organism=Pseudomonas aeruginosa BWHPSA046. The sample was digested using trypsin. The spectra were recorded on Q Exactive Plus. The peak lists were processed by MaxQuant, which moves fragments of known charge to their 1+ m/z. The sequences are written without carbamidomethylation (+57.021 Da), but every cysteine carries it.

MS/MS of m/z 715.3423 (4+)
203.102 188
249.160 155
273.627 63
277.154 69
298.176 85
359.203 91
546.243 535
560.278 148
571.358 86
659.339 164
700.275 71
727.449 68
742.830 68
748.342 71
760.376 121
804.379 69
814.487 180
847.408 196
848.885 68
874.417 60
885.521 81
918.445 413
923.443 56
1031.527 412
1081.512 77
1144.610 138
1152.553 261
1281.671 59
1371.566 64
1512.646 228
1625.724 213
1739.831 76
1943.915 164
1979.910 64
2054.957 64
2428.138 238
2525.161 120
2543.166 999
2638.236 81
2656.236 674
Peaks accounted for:
y4 546.243
y4++ 273.627
y6 760.376
y7 847.408
y8 918.445
y9 1031.527
y10 1144.610
y11 1281.671
y17 1943.915
y22 2428.138
y23 2543.166
y24 2656.236
b2 203.102
y18-NH3 2054.957
y23-H2O 2525.161
y24-H2O 2638.236
b3-H2O 298.176
Rank 1: TTLN(+0.98)GEGLQHEDGHSHLLASTIPNCR
ID confidence: 85%
Other possibilities: TTLNGEGLQ(+0.98)HEDGHSHLLASTIPNCR (prob. 5%)
These differ only in where the modification sits.
Calculated mass: 2857.3413 Da; Explained intensity: 65%; Protein match: Pyruvate dehydrogenase E1 component (aceE, Q59637); Protein positions: 625-650; Taxon: Pseudomonas aeruginosa; Neutral mass: 2857.340 Da; Order taken from the database: G5-Q9, H10-S15, T21-I22, P23-R26